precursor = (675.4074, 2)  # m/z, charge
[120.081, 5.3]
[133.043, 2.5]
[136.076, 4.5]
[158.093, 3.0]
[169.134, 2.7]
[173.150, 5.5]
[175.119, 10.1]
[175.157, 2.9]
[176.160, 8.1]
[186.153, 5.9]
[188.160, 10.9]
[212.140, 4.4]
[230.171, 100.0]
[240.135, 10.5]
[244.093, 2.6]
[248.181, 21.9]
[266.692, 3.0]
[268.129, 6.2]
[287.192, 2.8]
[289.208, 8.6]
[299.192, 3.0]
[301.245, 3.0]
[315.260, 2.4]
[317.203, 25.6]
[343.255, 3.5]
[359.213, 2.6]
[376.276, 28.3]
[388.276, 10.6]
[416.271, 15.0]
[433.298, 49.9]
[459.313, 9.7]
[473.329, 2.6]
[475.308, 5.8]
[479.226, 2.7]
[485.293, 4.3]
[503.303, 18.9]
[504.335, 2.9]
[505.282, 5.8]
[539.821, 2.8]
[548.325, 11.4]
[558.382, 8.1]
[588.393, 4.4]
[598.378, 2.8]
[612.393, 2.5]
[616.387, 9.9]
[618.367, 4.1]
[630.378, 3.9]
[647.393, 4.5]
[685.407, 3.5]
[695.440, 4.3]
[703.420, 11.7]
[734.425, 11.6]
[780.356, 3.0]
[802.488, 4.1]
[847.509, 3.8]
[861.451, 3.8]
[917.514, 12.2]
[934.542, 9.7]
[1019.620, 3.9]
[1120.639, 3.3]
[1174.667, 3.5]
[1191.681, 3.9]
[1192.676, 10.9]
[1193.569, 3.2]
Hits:
1) [+229.1629]-SVSLSVDGK[+229.1629] [99%]
Molecular formula: C53[13C]8H106N12[15N]2O19
Calculated mass: 1348.7968 Da
Mass error: +2.6 ppm
Matched intensity: 63%
From protein: GTP-binding protein Di-Ras1 (Diras1, Q91Z61)
Measured neutral mass: 1348.800 Da
What each peak is:
intact tag	230.17
a1	289.21
b1	317.20
y1	376.28
a2	388.28
b2	416.27
y2	433.30
a3	475.31
b3-H2O	485.29
b3	503.30
y3	548.33
a4	588.39
b4-H2O	598.38
b4	616.39
y4	647.39
b5-H2O	685.41
b5	703.42
y5	734.43
b6	802.49
y6	847.51
b7	917.51
y7	934.54

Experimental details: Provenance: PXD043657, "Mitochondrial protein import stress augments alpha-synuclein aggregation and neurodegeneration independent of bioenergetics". Biological source: Mus musculus. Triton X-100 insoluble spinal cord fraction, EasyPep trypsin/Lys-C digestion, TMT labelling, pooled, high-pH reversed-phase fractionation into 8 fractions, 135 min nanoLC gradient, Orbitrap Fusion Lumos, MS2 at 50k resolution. The sample: material: spinal cord, Triton X-100 insoluble fraction; extract: 0.5% Triton X-100 insoluble fraction. enzyme=trypsin. Instrument: Orbitrap Fusion Lumos.